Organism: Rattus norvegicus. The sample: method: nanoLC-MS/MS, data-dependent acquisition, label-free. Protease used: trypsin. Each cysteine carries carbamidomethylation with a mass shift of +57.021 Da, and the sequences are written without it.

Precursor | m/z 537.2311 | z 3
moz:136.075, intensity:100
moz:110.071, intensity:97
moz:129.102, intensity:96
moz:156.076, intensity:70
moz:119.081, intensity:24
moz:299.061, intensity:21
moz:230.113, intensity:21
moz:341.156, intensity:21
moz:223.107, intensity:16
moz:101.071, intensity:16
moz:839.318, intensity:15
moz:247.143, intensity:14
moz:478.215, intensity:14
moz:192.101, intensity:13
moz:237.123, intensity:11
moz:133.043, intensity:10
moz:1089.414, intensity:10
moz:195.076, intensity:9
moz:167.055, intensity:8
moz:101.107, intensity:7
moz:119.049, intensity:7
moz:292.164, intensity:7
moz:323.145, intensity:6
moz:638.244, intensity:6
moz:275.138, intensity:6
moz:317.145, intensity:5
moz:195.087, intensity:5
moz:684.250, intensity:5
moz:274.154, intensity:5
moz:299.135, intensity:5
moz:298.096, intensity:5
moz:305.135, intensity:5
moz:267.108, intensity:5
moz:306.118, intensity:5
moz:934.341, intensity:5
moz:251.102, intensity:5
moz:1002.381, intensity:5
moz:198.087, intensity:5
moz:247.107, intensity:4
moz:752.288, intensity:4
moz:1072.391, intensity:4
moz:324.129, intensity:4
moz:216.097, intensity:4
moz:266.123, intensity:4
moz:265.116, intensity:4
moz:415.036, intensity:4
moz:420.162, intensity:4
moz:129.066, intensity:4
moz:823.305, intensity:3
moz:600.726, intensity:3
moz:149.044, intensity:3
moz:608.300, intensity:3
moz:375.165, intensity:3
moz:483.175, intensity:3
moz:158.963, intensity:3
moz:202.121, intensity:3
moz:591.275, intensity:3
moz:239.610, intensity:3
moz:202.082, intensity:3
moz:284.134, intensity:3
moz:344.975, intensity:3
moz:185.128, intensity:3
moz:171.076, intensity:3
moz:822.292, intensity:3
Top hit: KYTQSYSNCHGQH
Est. probability: 99%
Modified residues: only the fixed ones
Elemental formula: C67H96N22O23S
Monoisotopic mass: 1608.6739 Da
Precursor error: -1.5 ppm
Share of listed intensity explained: 69%
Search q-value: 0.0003
Observed mass: 1608.671 Da
Annotated peaks:
- y1+, 156.076
- y2+, 284.134
- y3+, 341.156
- y4+, 478.215
- y4++, 239.610
- y5+, 638.244
- y6+, 752.288
- y7+, 839.318
- y7++, 420.162
- y8+, 1002.381
- y9+, 1089.414
- b2+, 292.164
- b5+, 608.300
- y2-H2O+, 266.123
- y2-NH3+, 267.108
- y3-H2O+, 323.145
- y3-NH3+, 324.129
- y7-NH3+, 822.292
- y9-NH3+, 1072.391
- y10-NH3++, 600.726
- b2-H2O+, 274.154
- b2-NH3+, 275.138
- b5-NH3+, 591.275
- a1+, 101.107
- int. HG, 195.087
- int. QS-H2O, 198.087
- int. SN, 202.082
- int. QS, 216.097
- int. SY-CO, 223.107
- int. TQ, 230.113
- int. YT-CO, 237.123
- int. YT-H2O, 247.107
- int. SY, 251.102
- int. YT, 265.116
- int. CH, 298.096
- int. TQS-H2O, 299.135
- int. TQS, 317.145
- int. CHGQ, 483.175
- imm Q, 101.071
- imm H, 110.071
- imm C(cam), 133.043
- imm Y, 136.075